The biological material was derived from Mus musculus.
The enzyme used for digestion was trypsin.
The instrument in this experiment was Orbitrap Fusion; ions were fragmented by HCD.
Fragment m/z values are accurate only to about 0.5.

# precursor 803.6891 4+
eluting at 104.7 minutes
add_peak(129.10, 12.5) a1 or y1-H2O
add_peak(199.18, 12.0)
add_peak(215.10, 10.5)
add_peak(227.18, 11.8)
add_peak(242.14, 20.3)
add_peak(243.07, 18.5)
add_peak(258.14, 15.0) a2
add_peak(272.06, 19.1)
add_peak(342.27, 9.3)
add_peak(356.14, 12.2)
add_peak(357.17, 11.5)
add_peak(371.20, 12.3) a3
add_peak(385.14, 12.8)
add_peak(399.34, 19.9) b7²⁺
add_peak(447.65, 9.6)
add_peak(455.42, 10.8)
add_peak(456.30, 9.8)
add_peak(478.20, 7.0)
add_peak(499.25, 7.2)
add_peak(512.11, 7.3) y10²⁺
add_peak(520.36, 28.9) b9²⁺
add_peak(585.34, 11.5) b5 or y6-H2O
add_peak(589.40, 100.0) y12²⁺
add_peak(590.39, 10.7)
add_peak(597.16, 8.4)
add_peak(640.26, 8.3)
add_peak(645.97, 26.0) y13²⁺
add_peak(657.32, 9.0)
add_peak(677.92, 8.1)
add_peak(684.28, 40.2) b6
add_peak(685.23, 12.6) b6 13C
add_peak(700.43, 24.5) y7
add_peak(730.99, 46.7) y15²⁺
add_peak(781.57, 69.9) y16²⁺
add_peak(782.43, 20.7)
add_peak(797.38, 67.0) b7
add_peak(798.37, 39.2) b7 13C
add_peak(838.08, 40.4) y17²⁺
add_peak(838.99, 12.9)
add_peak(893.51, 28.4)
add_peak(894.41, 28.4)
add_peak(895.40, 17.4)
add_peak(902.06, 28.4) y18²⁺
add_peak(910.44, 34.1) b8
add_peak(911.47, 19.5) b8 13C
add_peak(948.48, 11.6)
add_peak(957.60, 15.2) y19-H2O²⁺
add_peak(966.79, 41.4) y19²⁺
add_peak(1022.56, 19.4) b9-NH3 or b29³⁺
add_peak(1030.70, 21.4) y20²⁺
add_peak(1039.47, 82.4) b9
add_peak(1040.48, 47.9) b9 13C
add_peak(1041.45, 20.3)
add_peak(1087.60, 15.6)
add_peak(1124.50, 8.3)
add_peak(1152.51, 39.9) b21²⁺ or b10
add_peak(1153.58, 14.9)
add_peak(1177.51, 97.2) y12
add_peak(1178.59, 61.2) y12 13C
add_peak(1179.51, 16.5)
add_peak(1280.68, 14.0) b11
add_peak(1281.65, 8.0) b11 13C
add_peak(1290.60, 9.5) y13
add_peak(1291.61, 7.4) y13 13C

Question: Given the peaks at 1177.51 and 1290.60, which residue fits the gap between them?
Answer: With a residue mass of 113.08, leucine or isoleucine (L/I) matches the gap of 113.09.

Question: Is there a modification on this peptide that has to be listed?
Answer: Nope.

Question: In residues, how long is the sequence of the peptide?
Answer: The peptide has 30 residues.

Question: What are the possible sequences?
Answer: RELEGVILELQEQLTGLIPGDHAPLAQGSK
Confidence in the match: 0.99

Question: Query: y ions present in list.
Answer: y7, y10, y12, y13, y15, y16, y17, y18, y19 and y20.

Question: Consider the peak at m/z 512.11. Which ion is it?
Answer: For m/z 512.11, the assignment is y10²⁺: the last 10 residues (DHAPLAQGSK), charge 2+.

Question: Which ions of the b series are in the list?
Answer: b6, b7, b8, b9 and b11.

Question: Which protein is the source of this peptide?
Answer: RUN domain-containing protein 3A (Rundc3a, O08576), residues 305 to 334.